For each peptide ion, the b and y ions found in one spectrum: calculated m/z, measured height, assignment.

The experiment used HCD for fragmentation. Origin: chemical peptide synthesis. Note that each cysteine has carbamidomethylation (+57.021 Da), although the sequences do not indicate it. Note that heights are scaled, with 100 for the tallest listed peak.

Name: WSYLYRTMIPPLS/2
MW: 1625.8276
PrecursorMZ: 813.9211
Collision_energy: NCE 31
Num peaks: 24
106.050 1 y1
219.134 1 y2
274.119 2 b2
316.187 13 y3
413.239 100 y4
437.182 1 b3
485.743 1 b7++
526.324 1 y5
550.266 1 b4
551.263 1 b8++
607.805 1 b9++
656.331 4 b10++
704.858 5 b11++
761.400 1 b12++
869.430 1 b6
914.513 2 y8
970.478 1 b7
1077.576 4 y9
1101.519 9 b8
1190.660 2 y10
1214.603 47 b9
1311.655 1 b10
1353.724 2 y11
1440.755 1 y12

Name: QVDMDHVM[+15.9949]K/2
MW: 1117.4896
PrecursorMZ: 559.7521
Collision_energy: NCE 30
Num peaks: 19
147.113 32 y1
228.134 19 b2
265.641 4 y4++
294.148 49 y2
323.155 1 y5++
343.161 2 b3
388.675 23 y6++
393.217 22 y3
446.189 28 y7++
486.699 9 b8++
495.723 7 y8++
530.276 38 y4
645.302 35 y5
726.288 6 b6
776.343 22 y6
825.356 5 b7
891.370 100 y7
972.391 5 b8
990.438 12 y8

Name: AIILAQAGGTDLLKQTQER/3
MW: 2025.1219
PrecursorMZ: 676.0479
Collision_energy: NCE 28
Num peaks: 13
175.119 7 y1
185.128 33 b2
298.213 39 b3
411.297 12 b4
482.334 7 b5
644.846 7 y11++
661.326 5 y5
673.357 41 y12++
708.876 42 y13++
772.905 41 y14++
808.424 100 y15++
864.966 63 y16++
921.508 44 y17++

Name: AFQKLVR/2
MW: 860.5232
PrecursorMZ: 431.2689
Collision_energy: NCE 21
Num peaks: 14
175.119 28 y1
219.113 57 b2
258.187 1 y4++
274.187 22 y2
322.216 74 y5++
347.171 27 b3
387.271 55 y3
395.750 94 y6++
475.266 5 b4
515.366 90 y4
588.350 9 b5
643.425 100 y5
687.419 10 b6
790.493 2 y6

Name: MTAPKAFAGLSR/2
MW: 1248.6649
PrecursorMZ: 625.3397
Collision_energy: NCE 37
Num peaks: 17
175.119 14 y1
233.095 11 b2
262.151 4 y2
304.133 2 b3
425.251 18 y8++
432.257 15 y4
473.777 34 y9++
503.294 20 y5
509.296 7 y10++
559.819 3 y11++
600.317 1 b6
650.362 47 y6
721.399 100 y7
849.494 31 y8
946.547 64 y9
1017.584 16 y10
1118.632 7 y11

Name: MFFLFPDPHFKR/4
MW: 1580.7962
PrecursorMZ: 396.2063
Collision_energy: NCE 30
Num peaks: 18
175.119 13 y1
225.645 1 y3++
267.145 3 y6+++
279.116 54 b2
294.174 33 y4++
299.496 5 y7+++
303.214 5 y2
342.701 100 y5++
400.214 5 y6++
426.185 51 b3
448.741 26 y7++
450.282 26 y3
522.275 2 y8++
539.269 5 b4
587.341 17 y4
684.394 43 y5
799.421 5 y6
896.474 1 y7